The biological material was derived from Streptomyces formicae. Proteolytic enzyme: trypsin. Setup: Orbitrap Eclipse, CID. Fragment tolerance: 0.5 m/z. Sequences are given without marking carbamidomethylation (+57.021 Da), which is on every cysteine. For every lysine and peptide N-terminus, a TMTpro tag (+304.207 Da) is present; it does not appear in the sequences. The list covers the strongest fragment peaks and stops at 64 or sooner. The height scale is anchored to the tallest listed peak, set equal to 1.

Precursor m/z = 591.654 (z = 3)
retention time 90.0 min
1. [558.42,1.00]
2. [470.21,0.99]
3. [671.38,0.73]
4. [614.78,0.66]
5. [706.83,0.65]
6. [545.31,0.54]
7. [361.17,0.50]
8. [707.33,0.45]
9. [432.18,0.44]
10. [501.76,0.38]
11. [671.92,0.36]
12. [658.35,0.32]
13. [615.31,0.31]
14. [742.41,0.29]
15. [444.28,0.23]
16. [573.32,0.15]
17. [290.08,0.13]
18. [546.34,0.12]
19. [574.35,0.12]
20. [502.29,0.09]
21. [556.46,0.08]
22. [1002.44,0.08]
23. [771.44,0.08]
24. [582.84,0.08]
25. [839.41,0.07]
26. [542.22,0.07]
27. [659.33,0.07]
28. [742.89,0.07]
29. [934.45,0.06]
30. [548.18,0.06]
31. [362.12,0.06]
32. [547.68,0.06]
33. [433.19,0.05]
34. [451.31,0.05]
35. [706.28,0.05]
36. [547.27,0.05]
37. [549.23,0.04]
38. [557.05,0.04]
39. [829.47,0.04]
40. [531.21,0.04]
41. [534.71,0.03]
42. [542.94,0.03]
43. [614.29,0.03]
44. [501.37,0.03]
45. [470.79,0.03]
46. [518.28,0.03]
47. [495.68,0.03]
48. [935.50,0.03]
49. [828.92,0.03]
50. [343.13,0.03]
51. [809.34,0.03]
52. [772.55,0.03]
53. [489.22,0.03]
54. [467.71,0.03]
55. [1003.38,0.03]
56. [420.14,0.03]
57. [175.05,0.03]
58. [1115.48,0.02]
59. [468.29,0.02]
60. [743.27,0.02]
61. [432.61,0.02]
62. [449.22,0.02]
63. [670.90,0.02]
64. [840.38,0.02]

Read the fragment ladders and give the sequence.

The precursor appears at m/z 591.654 with charge 3+; its neutral mass is 1771.940 Da.

y-ion ladder, read starting at the C-terminus, from H2O plus a proton (19.018):
y1 175.05: +156.03 = R
y2 290.08: +115.03 = D
y3 361.17: +71.09 = A
y4 432.18: +71.01 = A
y5 545.31: +113.13 = L/I
y6 658.35: +113.04 = L/I
y7 771.44: +113.09 = L/I
y8 934.45: +163.01 = Y
Last y -> MH+ (whole peptide): 838.50 = a gap, left open

The b series is read from the N-terminus and starts from a proton (1.007):
b ion 839.41: +838.40 = a gap, left open
b ion 1002.44: +163.03 = Y
b ion 1115.48: +113.04 = L/I

These steps get as far as (838.40 Da)YLLLAADR, leaving the gaps open. Mass does not tell L from I, so L stands for either.

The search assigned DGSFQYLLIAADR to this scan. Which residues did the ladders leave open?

838.40 = [+304.2071]-DGSFQ (calculated 838.415)
Whole peptide: calculated 1771.943 Da, measured 1771.940.

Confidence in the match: 99%
Peak assignments:
y(1) 175.05
y(2) 290.08
y(3)-H2O 343.13
y(3) 361.17
y(3)+i 362.12
y(4) 432.18
a(2) 449.22
y(8)^2 467.71
b(6)^2 501.76
y(5) 545.31
y(5)+i 546.34
b(7)^2 558.42
b(8)^2 614.78
y(6) 658.35
y(6)+i 659.33
b(9)^2 671.38
b(10)^2 706.83
b(11)^2 742.41
y(7) 771.44
y(7)+i 772.55
b(5) 839.41
b(5)+i 840.38
y(8) 934.45
y(8)+i 935.50
b(6) 1002.44
b(6)+i 1003.38
b(7) 1115.48